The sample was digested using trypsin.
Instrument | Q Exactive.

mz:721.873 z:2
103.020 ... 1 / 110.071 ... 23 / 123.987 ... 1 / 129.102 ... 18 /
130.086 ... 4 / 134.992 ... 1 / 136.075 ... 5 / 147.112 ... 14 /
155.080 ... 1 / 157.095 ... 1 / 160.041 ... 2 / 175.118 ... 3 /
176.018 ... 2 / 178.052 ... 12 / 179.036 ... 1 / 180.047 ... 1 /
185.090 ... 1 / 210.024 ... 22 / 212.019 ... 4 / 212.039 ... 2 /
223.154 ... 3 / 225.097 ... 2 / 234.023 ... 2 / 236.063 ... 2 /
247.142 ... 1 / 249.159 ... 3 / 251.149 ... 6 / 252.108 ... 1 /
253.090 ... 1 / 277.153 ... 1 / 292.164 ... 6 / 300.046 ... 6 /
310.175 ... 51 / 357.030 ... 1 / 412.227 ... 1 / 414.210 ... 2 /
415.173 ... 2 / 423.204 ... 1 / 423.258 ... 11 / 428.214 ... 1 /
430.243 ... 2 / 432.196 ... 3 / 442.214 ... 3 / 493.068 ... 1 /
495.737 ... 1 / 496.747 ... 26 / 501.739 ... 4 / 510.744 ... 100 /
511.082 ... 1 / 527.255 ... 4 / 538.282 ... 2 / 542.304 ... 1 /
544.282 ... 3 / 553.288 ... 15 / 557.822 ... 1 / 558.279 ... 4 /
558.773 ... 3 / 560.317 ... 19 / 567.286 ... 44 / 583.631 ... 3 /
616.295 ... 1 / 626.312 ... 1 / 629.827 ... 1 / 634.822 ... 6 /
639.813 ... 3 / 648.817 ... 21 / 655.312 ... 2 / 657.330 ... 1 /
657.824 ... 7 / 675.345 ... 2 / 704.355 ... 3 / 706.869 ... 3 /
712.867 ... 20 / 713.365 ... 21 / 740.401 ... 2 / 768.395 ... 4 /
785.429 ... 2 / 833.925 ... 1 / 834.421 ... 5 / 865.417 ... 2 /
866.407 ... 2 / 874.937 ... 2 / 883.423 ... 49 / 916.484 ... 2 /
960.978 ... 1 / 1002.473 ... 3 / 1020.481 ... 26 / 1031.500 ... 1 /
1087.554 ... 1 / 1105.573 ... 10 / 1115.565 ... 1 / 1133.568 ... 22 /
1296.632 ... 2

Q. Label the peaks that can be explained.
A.
mz,ion
147.112,y1 +K
310.175,y2 +Y
423.258,y3 +I
560.317,y4 +H
675.345,y5 +D
916.484,y7 +QL
629.827,y10 2+ +ARD
185.090,b2 +SP
412.227,b4 +AR
527.255,b5 +D
655.312,b6 +Q
768.395,b7 +L
883.423,b8 +D
442.214,b8 2+
1020.481,b9 +H
510.744,b9 2+
1133.568,b10 +I
567.286,b10 2+
1296.632,b11 +Y
648.817,b11 2+
129.102,y1-H2O
130.086,y1-NH3
292.164,y2-H2O
542.304,y4-H2O
657.330,y5-H2O
865.417,b8-H2O
1002.473,b9-H2O
501.739,b9-H2O 2+
558.279,b10-H2O 2+
558.773,b10-NH3 2+
639.813,b11-H2O 2+
157.095,a2
740.401,a7
1105.573,a10
712.867,precursor-H2O 2+
223.154,HI-CO internal
225.097,DH-CO internal
249.159,IY-CO internal
251.149,HI internal
253.090,DH internal
277.153,IY internal
414.210,HIY internal
110.071,imm H
136.075,imm Y
713.365,precursor-H2O 2+ isotope

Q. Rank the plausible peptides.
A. SPARDQLDHIYK
Assignment confidence: firm